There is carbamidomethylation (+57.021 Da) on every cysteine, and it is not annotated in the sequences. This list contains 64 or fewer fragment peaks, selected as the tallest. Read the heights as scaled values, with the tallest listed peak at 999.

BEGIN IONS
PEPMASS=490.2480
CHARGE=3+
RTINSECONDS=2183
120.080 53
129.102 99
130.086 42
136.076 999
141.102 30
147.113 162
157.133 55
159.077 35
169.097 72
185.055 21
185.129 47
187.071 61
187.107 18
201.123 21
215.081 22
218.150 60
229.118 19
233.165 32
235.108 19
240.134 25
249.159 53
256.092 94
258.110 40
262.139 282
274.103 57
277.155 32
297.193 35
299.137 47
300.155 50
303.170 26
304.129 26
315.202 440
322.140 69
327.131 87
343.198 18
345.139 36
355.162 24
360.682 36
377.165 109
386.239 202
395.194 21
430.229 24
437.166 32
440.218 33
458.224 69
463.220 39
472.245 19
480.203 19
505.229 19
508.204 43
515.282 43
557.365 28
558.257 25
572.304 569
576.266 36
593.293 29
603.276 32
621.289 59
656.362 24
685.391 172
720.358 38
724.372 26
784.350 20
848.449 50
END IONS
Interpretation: LADSAYYIGEAPAK
Probability correct: 0.99
Molecular formula: C67H101N15O22 | Theoretical neutral mass: 1467.7246 Da | Intensity explained: 82% | Bond coverage: 11 of 13 | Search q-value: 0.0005 | Taxon: Legionella pneumophila | Residues whose order the peaks leave open: L1-A2, S4-A5
Labelled peaks: y1+ at 147.113, y2+ at 218.150, y3+ at 315.202, y4+ at 386.239, y5+ at 515.282, y6+ at 572.304, y7+ at 685.391, y7++ at 343.198, y8+ at 848.449, b2+ at 185.129, b3+ at 300.155, b5+ at 458.224, b6+ at 621.289, b7+ at 784.350, y1-H2O+ at 129.102, y1-NH3+ at 130.086, y2-NH3+ at 201.123, y3-H2O+ at 297.193, b5-H2O+ at 440.218, b6-H2O+ at 603.276, a2+ at 157.133, a5+ at 430.229, a6+ at 593.293, internal AP-CO at 141.102, internal SA at 159.077, internal AP at 169.097, internal AD at 187.071, internal AY at 235.108, internal APA at 240.134, internal YI-CO at 249.159, internal ADS-H2O at 256.092, internal GEA at 258.110, internal ADS at 274.103, internal YI at 277.155, internal YY-CO at 299.137, internal SAY-H2O at 304.129, internal SAY at 322.140, internal YY at 327.131, internal ADSA at 345.139, internal GEAP at 355.162, internal DSAY at 437.166, internal YIGE at 463.220, imm. Y at 136.076

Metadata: Species listed for the study: Legionella pneumophila subsp. pneumophila and Legionella pneumophila subsp. pneumophila str. Philadelphia 1. Cleavage enzyme: trypsin. Source instrument: Orbitrap Exploris 240.